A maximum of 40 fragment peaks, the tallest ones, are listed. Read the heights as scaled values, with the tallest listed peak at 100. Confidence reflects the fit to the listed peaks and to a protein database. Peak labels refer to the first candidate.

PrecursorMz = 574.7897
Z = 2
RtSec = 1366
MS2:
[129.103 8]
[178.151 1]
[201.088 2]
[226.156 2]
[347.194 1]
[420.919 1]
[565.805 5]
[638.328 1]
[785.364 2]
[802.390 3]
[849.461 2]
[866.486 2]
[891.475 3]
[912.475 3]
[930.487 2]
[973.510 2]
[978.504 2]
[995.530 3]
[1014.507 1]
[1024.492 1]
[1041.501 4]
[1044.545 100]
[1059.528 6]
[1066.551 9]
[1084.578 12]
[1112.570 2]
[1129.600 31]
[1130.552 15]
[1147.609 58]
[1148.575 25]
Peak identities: [(347.19, "y3 +KEA"), (891.48, "y7"), (802.39, "b6"), (930.49, "b7 +K"), (1059.53, "b8 +E"), (201.09, "y2-18"), (638.33, "b5-17"), (785.36, "b6-17"), (866.49, "b7-64"), (912.48, "b7-18"), (995.53, "b8-64"), (1148.58, "prec")]
First choice: QEQRIM[Oxidation]KEA - probable
Mods: oxidation on M6
Theoretical neutral mass: 1147.5656 Da
Precursor error: -0.6 ppm
Bonds covered: 4 of 8
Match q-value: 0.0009
Neutral mass: 1147.565 Da
Order not fixed by the main ion series: Q1-E2, Q3-M6

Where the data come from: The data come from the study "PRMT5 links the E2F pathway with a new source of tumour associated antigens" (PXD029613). Derived from Homo sapiens. Experimental condition: strain: HCT116; material: colon cancer cells. The experiment did not involve protease digestion of the sample. Spectra from Orbitrap Fusion Lumos.